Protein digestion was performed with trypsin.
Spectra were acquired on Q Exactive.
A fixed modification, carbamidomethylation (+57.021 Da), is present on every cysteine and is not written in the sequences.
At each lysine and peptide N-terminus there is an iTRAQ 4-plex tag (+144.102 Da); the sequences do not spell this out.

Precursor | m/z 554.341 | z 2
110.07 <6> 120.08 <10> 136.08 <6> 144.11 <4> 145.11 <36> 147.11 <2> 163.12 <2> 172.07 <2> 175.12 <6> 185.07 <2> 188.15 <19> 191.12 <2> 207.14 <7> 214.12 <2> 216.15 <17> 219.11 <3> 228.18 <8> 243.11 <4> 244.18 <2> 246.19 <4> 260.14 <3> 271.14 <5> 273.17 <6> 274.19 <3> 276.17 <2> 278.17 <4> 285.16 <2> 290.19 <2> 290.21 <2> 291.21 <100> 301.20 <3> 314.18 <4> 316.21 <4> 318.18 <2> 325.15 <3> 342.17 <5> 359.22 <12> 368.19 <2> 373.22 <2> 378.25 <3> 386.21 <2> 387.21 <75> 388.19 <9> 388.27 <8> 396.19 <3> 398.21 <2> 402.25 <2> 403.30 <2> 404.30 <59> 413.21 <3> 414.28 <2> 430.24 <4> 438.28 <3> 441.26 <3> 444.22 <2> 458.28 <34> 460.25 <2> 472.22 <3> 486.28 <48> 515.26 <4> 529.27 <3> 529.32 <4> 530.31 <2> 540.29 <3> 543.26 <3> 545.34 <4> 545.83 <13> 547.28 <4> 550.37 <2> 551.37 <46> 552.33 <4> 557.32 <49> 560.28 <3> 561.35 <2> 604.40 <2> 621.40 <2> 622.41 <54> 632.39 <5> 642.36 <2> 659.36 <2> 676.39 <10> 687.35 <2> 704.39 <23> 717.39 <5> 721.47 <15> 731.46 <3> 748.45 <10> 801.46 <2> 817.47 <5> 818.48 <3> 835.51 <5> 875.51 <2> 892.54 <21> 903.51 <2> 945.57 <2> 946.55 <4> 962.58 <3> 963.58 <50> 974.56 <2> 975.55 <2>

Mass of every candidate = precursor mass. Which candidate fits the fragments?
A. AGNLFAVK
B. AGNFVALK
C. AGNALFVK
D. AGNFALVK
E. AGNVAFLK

Result: E, AGNVAFLK.

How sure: 0.99
Matched peaks: 291.21 is y1, 404.30 is y2, 551.37 is y3, 622.41 is y4, 721.47 is y5, 835.51 is y6, 892.54 is y7, 216.15 is b1, 273.17 is b2, 387.21 is b3, 486.28 is b4, 557.32 is b5, 704.39 is b6, 817.47 is b7, 274.19 is y1-NH3, 604.40 is y4-H2O, 818.48 is y6-NH3, 875.51 is y7-NH3, 540.29 is b5-NH3, 687.35 is b6-NH3, 188.15 is a1, 359.22 is a3, 458.28 is a4, 529.32 is a5, 676.39 is a6, 545.34 is p-H2O++, 545.83 is p-NH3++, 172.07 is internal GN, 191.12 is internal AF-CO, 214.12 is internal NV, 219.11 is internal AF, 271.14 is internal GNV, 285.16 is internal NVA, 318.18 is internal VAF, 120.08 is immonium F, 145.11 is whole tag